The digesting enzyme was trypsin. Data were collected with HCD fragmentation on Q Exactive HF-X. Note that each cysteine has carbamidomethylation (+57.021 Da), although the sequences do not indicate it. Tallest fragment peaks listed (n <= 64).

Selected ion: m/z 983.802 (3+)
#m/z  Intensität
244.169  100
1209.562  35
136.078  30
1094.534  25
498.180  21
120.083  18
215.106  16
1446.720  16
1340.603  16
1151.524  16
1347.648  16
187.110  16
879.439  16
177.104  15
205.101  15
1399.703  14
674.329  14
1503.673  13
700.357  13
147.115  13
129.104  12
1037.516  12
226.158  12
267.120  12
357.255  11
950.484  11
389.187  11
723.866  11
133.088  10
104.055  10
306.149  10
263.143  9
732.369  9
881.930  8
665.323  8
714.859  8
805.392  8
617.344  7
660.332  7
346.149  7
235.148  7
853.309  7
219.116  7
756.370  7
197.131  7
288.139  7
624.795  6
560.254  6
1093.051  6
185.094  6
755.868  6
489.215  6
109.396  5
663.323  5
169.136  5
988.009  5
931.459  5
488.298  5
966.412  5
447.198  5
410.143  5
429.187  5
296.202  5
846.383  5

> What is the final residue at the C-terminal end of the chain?
Lysine (K)

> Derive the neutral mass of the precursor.
The neutral mass is 2948.384 Da, from (m/z − 1.00728) × 3.

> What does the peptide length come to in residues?
Peptide length = 27 residues.

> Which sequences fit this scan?
GFTTGQAYSHTPVVYMN(+0.98)GSAFDEMIPK
Confidence: secure, 99%

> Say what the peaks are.
104.06 (imm M), 120.08 (imm F), 129.10 (y1-H2O), 136.08 (imm Y), 147.12 (y1), 169.14 (int PV-CO), 177.10 (a2), 197.13 (int PV), 205.10 (b2), 219.12 (int AF), 226.16 (y2-H2O), 235.15 (int VY-CO), 244.17 (y2), 263.14 (int VY), 288.14 (b3-H2O), 296.20 (int PVV), 306.15 (b3), 357.26 (y3), 389.19 (b4-H2O), 410.14 (int YMN(+0.98)), 488.30 (y4), 489.22 (int YSHT), 617.34 (y5), 624.80 (b12++), 663.32 (b7), 665.32 (b13-H2O++), 674.33 (b13++), 714.86 (b14-H2O++), 723.87 (b14++), 732.37 (y6), 805.39 (b15++), 879.44 (y7), 950.48 (y8), 1037.52 (y9), 1094.53 (y10), 1151.52 (b11), 1209.56 (y11), 1340.60 (y12), 1347.65 (b13), 1446.72 (b14), 1503.67 (y13)

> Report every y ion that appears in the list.
y1, y2, y3, y4, y5, y6, y7, y8, y9, y10, y11, y12 and y13.

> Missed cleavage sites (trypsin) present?
No site was missed.